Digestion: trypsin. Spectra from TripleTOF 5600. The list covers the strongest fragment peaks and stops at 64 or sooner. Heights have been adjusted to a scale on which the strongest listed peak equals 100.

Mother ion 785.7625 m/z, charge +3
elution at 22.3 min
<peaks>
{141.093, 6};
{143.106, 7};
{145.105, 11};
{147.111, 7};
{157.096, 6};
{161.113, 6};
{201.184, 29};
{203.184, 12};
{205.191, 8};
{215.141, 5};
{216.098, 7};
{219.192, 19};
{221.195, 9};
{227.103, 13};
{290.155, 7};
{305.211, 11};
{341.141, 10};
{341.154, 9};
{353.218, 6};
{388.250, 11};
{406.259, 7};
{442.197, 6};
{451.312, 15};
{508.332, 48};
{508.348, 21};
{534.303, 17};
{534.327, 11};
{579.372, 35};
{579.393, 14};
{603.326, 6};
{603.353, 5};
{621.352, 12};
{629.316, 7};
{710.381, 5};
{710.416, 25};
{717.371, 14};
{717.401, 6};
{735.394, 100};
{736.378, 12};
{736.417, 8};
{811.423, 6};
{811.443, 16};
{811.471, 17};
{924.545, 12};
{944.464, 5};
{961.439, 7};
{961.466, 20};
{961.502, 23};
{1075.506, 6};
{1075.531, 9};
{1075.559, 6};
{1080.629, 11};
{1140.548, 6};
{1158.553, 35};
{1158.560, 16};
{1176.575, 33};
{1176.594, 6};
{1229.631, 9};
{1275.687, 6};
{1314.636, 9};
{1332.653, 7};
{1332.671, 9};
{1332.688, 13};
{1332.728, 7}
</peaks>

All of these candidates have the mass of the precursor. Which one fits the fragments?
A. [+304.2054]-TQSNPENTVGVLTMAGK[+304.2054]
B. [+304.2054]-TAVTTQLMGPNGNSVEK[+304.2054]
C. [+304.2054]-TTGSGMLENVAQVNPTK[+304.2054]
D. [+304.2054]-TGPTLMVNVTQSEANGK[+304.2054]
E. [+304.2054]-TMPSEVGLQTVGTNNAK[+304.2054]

[+304.2054]-TQSNPENTVGVLTMAGK[+304.2054] (A).

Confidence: 0.99
Fragment assignments: 157.096: internal-VG, 215.141: internal-LT, 216.098: internal-QS, 227.103: internal-PE, 305.211: intact tag, 406.259: b1, 451.312: y1, 508.332: y2, 534.327: b2, 579.372: y3, 621.352: b3, 710.416: y4, 717.371: b4-H2O, 735.394: b4, 811.471: y5, 924.545: y6, 944.464: b6-NH3, 961.502: b6, 1075.531: b7, 1080.629: y8, 1158.560: b8-H2O, 1176.575: b8, 1314.636: b10-H2O, 1332.671: b10